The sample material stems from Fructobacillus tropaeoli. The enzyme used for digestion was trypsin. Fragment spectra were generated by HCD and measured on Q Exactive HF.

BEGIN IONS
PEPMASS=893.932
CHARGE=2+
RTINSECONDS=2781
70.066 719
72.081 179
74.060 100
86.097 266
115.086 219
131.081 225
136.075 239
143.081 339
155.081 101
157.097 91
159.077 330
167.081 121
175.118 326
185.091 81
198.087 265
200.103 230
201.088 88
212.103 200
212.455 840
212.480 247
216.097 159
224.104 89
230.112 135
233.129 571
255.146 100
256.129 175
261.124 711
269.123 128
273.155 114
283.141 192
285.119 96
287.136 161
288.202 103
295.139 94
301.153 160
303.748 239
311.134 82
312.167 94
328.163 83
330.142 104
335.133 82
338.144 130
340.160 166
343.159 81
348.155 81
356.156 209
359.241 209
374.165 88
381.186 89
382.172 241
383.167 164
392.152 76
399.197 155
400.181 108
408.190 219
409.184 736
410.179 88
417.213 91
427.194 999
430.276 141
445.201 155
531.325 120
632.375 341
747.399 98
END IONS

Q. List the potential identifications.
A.
  AAGTGSPYFSTDTTAALR (confidence 0.99)

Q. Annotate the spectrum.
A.
70.066: imm(P)
74.060: imm(T)
86.097: imm(L/I)
115.086: a2
136.075: imm(Y)
143.081: b2
175.118: y1
198.087: int(GTG-H2O)
200.103: b3
212.103: int(AGT-H2O)
216.097: int(GTG)
230.112: int(AGT)
273.155: a4
283.141: b4-H2O
287.136: int(AGTG)
288.202: y2
301.153: b4
330.142: int(SPY-H2O)
340.160: b5-H2O
343.159: int(TGSP)
348.155: int(SPY)
359.241: y3
408.190: int(PYF)
427.194: b6-H2O
430.276: y4
445.201: b6
531.325: y5
632.375: y6
747.399: y7